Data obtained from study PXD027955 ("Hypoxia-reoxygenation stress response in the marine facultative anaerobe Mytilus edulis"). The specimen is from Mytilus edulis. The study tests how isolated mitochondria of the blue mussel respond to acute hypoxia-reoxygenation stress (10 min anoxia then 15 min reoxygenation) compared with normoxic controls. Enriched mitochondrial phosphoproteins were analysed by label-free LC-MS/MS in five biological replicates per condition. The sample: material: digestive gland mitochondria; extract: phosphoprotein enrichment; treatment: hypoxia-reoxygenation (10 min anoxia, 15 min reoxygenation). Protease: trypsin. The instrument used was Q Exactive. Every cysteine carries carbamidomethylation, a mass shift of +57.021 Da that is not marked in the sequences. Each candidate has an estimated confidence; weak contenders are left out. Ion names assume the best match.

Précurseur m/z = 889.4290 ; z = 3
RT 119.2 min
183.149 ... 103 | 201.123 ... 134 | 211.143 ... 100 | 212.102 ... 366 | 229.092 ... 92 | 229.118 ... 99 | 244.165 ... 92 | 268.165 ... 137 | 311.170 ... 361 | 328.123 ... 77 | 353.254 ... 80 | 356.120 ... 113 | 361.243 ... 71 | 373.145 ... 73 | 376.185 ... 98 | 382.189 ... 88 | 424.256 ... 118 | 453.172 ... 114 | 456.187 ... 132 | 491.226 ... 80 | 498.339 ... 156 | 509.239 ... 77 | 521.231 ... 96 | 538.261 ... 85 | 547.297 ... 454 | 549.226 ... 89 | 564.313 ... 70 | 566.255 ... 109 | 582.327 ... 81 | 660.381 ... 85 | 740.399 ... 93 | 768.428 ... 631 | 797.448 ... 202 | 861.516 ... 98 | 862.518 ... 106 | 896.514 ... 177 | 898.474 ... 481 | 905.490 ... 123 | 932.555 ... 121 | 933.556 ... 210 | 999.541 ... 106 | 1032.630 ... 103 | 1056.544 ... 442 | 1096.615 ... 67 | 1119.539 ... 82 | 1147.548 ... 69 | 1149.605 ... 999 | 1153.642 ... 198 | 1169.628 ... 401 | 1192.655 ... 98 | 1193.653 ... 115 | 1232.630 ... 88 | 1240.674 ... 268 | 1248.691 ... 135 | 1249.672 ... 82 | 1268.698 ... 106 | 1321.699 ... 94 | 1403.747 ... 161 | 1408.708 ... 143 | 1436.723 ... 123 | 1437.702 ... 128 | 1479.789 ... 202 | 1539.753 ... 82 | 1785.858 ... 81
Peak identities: y_3 at 361.243 | y_6 at 768.428 | y_7 at 905.490 | y_9 at 1149.605 | y_10 at 1248.691 | y_11 at 1408.708 | y_12 at 1539.753 | b_4 at 373.145 | b_4-NH3 at 356.120 | b_5-NH3 at 453.172 | b_6-NH3 at 566.255 | internal-PLG at 268.165 | internal-PFH at 382.189 | internal-PFYT at 509.239
First choice: GSNNPLGIESGTMCVPFHPFYTIK
Reliability: highly likely, 90%
Lower-ranked matches: none
Formula: C120H180N30O35S2
Precursor neutral mass: 2665.265 Da
Order not fixed by the main ion series: G1-N4, P5-T12, P16-F17, P19-Y21, T22-K24